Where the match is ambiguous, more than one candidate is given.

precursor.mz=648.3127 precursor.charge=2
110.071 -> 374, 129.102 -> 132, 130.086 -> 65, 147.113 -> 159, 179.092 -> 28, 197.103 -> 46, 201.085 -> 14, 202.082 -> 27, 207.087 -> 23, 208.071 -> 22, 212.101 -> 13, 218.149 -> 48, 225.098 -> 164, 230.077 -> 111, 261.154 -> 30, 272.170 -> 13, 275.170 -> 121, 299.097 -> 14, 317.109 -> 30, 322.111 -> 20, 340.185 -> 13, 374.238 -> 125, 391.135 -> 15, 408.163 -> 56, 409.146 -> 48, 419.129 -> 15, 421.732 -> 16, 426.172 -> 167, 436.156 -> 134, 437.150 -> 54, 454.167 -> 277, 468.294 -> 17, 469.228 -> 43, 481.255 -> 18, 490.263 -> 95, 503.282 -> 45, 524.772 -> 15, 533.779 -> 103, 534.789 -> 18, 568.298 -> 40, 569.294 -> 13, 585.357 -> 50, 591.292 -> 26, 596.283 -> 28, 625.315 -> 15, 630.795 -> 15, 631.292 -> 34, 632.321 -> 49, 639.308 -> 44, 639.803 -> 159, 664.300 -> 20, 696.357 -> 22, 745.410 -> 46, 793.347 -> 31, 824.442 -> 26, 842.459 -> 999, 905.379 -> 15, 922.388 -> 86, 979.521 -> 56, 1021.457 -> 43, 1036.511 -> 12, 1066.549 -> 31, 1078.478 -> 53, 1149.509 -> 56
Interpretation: NDSHPIEEVGAK
Probability: 99%
Runners-up: -
Mods: none
Mass error: -3.5 ppm
Explained intensity: 88%
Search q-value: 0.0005
Neutral mass: 1294.611 Da
Cleavage: one end was not made by the enzyme
Peak assignments:
110.071: Imm-H
129.102: y(1)-H2O+
130.086: y(1)-NH3+
147.113: y(1)+
197.103: SH-CO internal
202.082: a(2)+
207.087: SH-H2O internal
218.149: y(2)+
225.098: SH internal
230.077: b(2)+
275.170: y(3)+
299.097: b(3)-H2O+
317.109: b(3)+
340.185: PIE internal
374.238: y(4)+
421.732: y(8)++
426.172: a(4)+
436.156: b(4)-H2O+
454.167: b(4)+
469.228: PIEE internal
481.255: y(9)-H2O++
490.263: y(9)++
503.282: y(5)+
524.772: y(10)-H2O++
533.779: y(10)++
568.298: PIEEV internal
591.292: y(11)++
625.315: PIEEVG internal
632.321: y(6)+
639.308: parent-H2O++
639.803: parent-NH3++
664.300: b(6)+
745.410: y(7)+
793.347: b(7)+
824.442: y(8)-H2O+
842.459: y(8)+
922.388: b(8)+
979.521: y(9)+
1021.457: b(9)+
1066.549: y(10)+
1078.478: b(10)+
1149.509: b(11)+

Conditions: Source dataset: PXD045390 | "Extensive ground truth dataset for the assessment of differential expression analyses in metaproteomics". The protein sample was treated with trypsin for digestion. Instrument: Orbitrap Exploris 480, HCD.